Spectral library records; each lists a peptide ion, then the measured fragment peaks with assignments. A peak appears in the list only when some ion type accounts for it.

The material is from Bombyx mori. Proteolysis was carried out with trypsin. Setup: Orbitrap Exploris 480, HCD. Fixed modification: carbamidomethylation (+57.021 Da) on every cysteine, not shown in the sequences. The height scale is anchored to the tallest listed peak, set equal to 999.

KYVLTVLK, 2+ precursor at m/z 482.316
101.108: 75 <a1+>; 129.102: 999 <y1-H2O+>; 130.086: 500 <y1-NH3+>
136.076: 130 <imm. Y>; 147.113: 682 <y1+>; 260.197: 154 <y2+>
460.312: 73 <y4+>; 573.398: 83 <y5+>; 672.464: 195 <y6+>
835.531: 175 <y7+>
Posterior probability: 0.99